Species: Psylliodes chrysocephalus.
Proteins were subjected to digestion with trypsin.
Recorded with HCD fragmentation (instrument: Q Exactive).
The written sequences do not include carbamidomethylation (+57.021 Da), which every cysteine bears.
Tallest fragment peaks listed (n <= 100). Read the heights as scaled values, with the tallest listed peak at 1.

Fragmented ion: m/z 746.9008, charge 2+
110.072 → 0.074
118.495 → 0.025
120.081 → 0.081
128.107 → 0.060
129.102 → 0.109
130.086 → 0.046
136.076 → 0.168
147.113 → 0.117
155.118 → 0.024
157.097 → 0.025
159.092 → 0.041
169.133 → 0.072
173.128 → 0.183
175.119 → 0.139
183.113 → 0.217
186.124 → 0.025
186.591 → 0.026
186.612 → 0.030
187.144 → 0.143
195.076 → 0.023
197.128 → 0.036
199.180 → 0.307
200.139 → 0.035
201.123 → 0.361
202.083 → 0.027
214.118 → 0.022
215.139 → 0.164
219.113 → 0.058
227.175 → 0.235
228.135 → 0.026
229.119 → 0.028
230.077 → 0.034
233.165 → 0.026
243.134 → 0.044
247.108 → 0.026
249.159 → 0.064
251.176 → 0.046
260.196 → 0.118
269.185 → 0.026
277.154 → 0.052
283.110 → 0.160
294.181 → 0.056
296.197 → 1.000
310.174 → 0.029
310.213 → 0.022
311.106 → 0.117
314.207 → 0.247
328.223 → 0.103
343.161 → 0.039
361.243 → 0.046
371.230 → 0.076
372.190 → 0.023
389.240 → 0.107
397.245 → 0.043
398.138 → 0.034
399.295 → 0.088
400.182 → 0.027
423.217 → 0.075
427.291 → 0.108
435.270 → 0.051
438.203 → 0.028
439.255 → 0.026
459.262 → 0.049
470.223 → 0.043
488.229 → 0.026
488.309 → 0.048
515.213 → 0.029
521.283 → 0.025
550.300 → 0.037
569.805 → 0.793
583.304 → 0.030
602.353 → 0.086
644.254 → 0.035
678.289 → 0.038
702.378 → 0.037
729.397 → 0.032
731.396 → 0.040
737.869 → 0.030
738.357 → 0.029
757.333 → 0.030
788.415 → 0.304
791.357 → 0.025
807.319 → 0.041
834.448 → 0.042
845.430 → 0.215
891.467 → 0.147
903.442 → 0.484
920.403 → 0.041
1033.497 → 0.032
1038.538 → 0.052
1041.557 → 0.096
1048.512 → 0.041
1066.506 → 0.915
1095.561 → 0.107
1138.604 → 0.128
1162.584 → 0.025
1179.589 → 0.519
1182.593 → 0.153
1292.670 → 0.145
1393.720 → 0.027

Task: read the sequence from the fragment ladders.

With m/z 746.9008 and charge 2+, the precursor has a neutral mass of 1491.787 Da.

The y ladder begins at 19.018 (water plus a proton) and is read from the C-terminus:
y1 147.113: +128.095 = K
y2 260.196: +113.083 = L/I
y3 389.240: +129.044 = E
y4 488.309: +99.069 = V
y5 602.353: +114.044 = N
y6 731.396: +129.043 = E
y7 788.415: +57.019 = G
y8 903.442: +115.027 = D
y9 1066.506: +163.064 = Y
y10 1179.589: +113.083 = L/I
y11 1292.670: +113.081 = L/I
y12 1393.720: +101.050 = T
Interval from the last y ion to the full peptide (MH+): 99.07 = V

Here is the b series, read from the N-terminus and starting from a proton (1.007):
b2 201.123: +200.116 = a gap consistent with L/I + S, or T + V
b3 314.207: +113.084 = L/I
b4 427.291: +113.084 = L/I

The matching peptide is VTILYDGENVELK; 1491.782 Da is its calculated mass. The steps do not tell L from I, so the letters chosen there are not shown by the ladders.

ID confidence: very high, 99%
Ions assigned:
b3-H2O 296.20
y9 1066.51
y10 1179.59
y8 903.44
b2 201.12
int(IL-CO) 199.18
y7 788.42
b3 314.21
int(IL) 227.18
b2-H2O 183.11
a2 173.13
Imm-Y 136.08
int(TI) 215.14
y11 1292.67
int(TI-CO) 187.14
y2 260.20
y1 147.11
y1-H2O 129.10
b4 427.29
y3 389.24
int(TIL) 328.22
a4 399.30
y5 602.35
y3-H2O 371.23
int(LY-CO) 249.16
int(LY) 277.15
y4 488.31
y1-NH3 130.09
int(EL) 243.13
y6 731.40
int(ENV) 343.16
int(TI-H2O) 197.13
int(VE) 229.12
y12 1393.72
int(GENV) 400.18
int(NV-CO) 186.12
int(TIL-H2O) 310.21
int(NV) 214.12